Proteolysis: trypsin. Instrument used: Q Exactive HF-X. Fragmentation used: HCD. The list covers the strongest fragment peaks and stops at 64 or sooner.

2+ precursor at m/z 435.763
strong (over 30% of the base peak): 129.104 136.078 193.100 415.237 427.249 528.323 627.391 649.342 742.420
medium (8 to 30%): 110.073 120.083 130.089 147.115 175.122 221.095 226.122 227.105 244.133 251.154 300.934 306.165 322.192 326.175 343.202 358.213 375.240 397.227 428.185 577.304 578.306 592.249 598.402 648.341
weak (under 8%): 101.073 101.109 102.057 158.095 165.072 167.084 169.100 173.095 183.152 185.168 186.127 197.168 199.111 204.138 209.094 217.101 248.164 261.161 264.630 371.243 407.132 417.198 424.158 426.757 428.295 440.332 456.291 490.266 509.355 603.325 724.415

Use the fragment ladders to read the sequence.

The precursor m/z of 435.763 at charge 2+ translates to a neutral mass of 869.511 Da.

y ladder, read from the C-terminal end, beginning with water plus a proton (19.018):
y1 147.115: +128.097 = K
y2 204.138: +57.023 = G
y3 261.161: +57.023 = G
y4 358.213: +97.052 = P
y5 415.237: +57.024 = G
y6 528.323: +113.086 = L/I
y7 627.391: +99.068 = V
y8 742.420: +115.029 = D
End of the y ladder to MH+: 128.10 = K

Stepping through the b ions from the N-terminus, beginning from a proton (1.007):
b2 244.133: +243.126 = a gap, perhaps D + K, or R + S
b3 343.202: +99.069 = V
b4 456.291: +113.089 = L/I
b? 724.415: +268.124 = a gap (residues unknown)
End of the b ladder to MH+ - H2O: 128.09 = K

The peptide that matches is KDVIGPGGK, with a calculated mass of 869.497 Da. The masses do not tell L from I, so that choice is not read from the ladders.

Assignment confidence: 99%
Matched peaks:
101.109: a1+
129.104: y1-H2O+
130.089: y1-NH3+
147.115: y1+
186.127: y2-H2O+
204.138: y2+
226.122: b2-H2O+
227.105: b2-NH3+
244.133: b2+
261.161: y3+
326.175: b3-NH3+
343.202: b3+
358.213: y4+
415.237: y5+
426.757: prec-H2O++
427.249: prec-NH3++
428.295: a4+
456.291: b4+
528.323: y6+
627.391: y7+
724.415: b8+
742.420: y8+